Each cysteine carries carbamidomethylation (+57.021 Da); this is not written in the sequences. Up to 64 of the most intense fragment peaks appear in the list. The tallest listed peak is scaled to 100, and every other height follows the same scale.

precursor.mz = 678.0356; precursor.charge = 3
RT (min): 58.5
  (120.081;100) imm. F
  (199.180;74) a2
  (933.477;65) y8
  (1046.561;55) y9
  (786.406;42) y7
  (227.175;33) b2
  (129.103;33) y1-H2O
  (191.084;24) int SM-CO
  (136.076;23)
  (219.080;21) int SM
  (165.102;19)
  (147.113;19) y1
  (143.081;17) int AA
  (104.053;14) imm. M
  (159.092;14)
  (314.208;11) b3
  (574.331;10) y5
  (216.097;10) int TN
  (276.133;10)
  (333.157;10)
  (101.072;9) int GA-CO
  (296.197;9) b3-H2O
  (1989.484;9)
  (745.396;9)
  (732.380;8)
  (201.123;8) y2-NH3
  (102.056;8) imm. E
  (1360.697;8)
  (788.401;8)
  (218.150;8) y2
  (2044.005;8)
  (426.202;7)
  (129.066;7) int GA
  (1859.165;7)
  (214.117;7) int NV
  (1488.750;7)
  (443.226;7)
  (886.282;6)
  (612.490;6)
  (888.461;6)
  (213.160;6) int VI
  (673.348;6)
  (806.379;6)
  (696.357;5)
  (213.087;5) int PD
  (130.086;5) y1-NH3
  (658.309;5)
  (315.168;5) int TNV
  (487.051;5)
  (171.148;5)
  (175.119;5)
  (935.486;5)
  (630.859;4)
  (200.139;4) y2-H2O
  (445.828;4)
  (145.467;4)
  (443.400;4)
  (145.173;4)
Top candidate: ILSMVGATNVIFPDREAAK (confident, 99%)
Formula: C90H150N24O27S
Monoisotopic mass: 2031.0823 Da
Precursor mass error: +1.3 ppm
Cleavages seen: 8 of 18
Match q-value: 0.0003

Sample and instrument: The sample: material: cell pellet. Digested with trypsin. The instrument was Q Exactive.